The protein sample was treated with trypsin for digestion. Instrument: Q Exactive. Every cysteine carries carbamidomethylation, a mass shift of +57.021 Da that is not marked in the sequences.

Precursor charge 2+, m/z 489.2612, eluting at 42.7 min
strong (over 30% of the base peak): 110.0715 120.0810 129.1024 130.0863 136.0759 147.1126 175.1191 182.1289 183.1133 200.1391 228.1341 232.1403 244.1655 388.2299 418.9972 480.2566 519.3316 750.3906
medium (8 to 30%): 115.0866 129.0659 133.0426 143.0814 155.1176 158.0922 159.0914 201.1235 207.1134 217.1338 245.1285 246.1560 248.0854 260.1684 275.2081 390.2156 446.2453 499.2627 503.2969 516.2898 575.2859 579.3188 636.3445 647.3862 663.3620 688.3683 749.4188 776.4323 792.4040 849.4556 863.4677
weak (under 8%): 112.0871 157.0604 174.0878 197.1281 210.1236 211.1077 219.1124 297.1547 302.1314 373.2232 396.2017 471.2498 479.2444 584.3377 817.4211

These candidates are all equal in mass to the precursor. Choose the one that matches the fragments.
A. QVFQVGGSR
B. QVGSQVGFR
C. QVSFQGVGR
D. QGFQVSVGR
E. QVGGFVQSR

Select C (QVSFQGVGR).

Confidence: 0.99
Assignments:
imm. R-NH3	112.0871
imm. F	120.0810
y1-NH3	158.0922
y1	175.1191
a2	200.1391
b2-H2O	210.1236
b2-NH3	211.1077
b2	228.1341
y2	232.1403
b3-H2O	297.1547
y4	388.2299
prec-H2O++	480.2566
y5-NH3	499.2627
y5	516.2898
y6	663.3620
y7	750.3906
y8	849.4556